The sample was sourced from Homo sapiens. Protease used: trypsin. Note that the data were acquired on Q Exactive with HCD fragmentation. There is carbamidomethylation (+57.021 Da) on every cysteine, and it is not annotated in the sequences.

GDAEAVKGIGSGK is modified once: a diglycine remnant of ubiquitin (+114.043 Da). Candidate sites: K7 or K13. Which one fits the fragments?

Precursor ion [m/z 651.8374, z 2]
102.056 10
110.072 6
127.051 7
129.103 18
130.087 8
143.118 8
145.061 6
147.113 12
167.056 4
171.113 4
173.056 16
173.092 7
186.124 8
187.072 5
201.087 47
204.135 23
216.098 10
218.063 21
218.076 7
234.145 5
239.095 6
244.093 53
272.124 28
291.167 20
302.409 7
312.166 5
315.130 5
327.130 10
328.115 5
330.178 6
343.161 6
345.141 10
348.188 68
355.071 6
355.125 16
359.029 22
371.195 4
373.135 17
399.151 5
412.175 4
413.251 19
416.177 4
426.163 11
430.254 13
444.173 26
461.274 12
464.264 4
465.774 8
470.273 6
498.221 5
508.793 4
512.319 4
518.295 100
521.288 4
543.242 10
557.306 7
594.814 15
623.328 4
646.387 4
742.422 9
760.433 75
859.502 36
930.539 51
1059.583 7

The modification is assigned to K7: GDAEAVK[+114.0429]GIGSGK. The ions y2+ at 204.135, y4+ at 348.188 and y6+ at 518.295 fit K7 and not K13.

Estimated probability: 0.99
Peak assignments:
ion	m/z
immonium E	102.056
y1-H2O+	129.103
y1-NH3+	130.087
internal-AV-CO	143.118
a2+	145.061
y1+	147.113
internal-AV	171.113
b2+	173.056
internal-AE-CO	173.092
y2-H2O+	186.124
internal-DA	187.072
internal-AE	201.087
y2+	204.135
a3+	216.098
b3+	244.093
internal-AEA	272.124
y3+	291.167
y4-H2O+	330.178
a4+	345.141
y4+	348.188
b4-H2O+	355.125
internal-AEAV	371.195
b4+	373.135
internal-AVK[+114.0429]	413.251
a5+	416.177
b5-H2O+	426.163
y8++	430.254
b5+	444.173
y5+	461.274
y9++	465.774
internal-AVK[+114.0429]G	470.273
internal-VK[+114.0429]GI	512.319
y6+	518.295
y10-H2O++	521.288
b6+	543.242
y11-NH3++	557.306
y12++	623.328
y7-H2O+	742.422
y7+	760.433
y8+	859.502
y9+	930.539
y10+	1059.583